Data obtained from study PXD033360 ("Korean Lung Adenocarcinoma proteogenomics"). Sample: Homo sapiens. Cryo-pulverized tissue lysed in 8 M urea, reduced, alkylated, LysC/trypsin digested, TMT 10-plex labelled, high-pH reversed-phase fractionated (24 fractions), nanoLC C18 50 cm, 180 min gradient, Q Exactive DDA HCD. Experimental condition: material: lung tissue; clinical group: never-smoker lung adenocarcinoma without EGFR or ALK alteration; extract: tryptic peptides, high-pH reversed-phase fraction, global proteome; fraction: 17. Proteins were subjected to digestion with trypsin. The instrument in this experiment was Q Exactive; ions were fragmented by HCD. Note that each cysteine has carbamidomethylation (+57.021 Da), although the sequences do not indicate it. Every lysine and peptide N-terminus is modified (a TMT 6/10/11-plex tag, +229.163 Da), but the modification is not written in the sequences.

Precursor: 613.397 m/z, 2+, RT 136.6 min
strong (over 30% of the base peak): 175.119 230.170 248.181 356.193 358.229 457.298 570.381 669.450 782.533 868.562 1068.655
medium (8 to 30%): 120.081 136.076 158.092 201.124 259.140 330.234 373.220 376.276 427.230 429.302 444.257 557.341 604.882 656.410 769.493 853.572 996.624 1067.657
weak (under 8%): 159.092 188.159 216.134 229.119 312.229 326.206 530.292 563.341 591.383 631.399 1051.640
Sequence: QVLVLAPTR
Posterior probability: 0.99
Molecular formula: C53[13C]4H101N14[15N]O14
Bond coverage: 7 of 8
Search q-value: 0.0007
Organism: Homo sapiens
Neutral mass: 1224.779 Da
Order not shown by the fragments: P7-T8
Fragment annotation: 158.09: y1-NH3, 175.12: y1, 230.17: whole tag, 259.14: y2-NH3, 312.23: VLV internal, 330.23: a1, 356.19: y3-NH3, 358.23: b1, 373.22: y3, 427.23: y4-NH3, 429.30: a2, 444.26: y4, 457.30: b2, 557.34: y5, 570.38: b3, 604.88: precursor-NH3^2+, 656.41: y6, 669.45: b4, 769.49: y7, 782.53: b5, 853.57: b6, 868.56: y8